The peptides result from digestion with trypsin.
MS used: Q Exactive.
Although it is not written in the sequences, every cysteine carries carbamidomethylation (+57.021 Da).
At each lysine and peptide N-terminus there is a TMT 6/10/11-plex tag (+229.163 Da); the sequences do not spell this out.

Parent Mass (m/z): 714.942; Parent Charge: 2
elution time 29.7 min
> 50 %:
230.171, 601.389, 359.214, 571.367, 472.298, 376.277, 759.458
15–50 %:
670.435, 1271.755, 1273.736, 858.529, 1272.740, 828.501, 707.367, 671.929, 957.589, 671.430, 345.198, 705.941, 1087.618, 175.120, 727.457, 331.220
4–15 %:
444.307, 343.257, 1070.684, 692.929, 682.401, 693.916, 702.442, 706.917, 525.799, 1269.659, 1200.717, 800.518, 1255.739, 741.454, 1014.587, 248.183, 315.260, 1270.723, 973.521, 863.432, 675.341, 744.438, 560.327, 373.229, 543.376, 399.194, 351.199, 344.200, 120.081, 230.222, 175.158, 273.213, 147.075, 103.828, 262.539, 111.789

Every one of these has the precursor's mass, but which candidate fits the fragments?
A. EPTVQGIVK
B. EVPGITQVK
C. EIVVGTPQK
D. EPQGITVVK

Option C, EIVVGTPQK.

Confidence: 0.99
Ion assignments: intact tag 230.171; a(1) 331.220; b(1) 359.214; y(1) 376.277; a(2) 444.307; b(2) 472.298; a(3) 543.376; b(3) 571.367; y(3) 601.389; b(4) 670.435; y(4) 702.442; parent-H2O++ 705.941; b(5) 727.457; y(5)-H2O 741.454; y(5) 759.458; b(6) 828.501; y(6) 858.529; y(7) 957.589; y(8) 1070.684